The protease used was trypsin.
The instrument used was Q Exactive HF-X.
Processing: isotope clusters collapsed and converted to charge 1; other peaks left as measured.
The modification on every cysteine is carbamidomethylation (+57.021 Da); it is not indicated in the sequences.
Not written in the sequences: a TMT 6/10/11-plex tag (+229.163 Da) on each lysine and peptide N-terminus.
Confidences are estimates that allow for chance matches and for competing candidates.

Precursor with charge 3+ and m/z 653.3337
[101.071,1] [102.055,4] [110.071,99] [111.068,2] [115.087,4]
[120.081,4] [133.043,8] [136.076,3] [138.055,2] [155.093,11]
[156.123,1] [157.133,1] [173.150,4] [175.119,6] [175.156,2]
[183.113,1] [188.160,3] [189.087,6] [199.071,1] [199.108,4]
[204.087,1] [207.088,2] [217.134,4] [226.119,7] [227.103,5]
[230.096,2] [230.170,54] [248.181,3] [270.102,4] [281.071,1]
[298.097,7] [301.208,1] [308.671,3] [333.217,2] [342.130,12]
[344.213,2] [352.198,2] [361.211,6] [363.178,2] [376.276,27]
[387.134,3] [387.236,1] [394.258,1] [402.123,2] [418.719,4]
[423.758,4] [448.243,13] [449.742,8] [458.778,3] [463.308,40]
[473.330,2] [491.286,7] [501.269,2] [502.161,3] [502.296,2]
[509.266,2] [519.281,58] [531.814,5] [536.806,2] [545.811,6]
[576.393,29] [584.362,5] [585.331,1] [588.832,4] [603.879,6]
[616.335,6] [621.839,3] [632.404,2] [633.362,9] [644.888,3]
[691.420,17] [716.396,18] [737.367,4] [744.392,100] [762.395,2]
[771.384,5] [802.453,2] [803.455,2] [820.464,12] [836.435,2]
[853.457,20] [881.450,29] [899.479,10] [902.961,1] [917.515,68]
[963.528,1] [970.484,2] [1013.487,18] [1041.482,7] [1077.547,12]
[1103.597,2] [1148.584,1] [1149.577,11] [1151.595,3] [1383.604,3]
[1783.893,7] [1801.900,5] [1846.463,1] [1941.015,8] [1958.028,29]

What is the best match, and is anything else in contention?
MSAPQHCPEDISK [99%]

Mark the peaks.
ion	m/z
y1	376.276
y2	463.308
y3	576.393
y4	691.420
y5	820.464
y6	917.515
y7	1077.547
b1	361.211
b2	448.243
b3	519.281
b4	616.335
b5	744.392
b6	881.450
b7	1041.482
y5-H2O	802.453
b3-H2O	501.269
a1	333.217
a3	491.286
a5	716.396
a6	853.457
a7	1013.487
PE-CO internal	199.108
PQ internal	226.119
PE internal	227.103
HC-CO internal	270.102
HC internal	298.097
PED internal	342.130
PQH internal	363.178
CPE internal	387.134
CPED internal	502.161
Q immonium	101.071
E immonium	102.055
H immonium	110.071
C(cam) immonium	133.043
whole tag	230.170
y5-H2O iso1	803.455

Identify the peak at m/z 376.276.
That peak, m/z 376.276, is y1: the last residue (K), charge 1+.

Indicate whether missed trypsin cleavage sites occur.
The peptide contains none.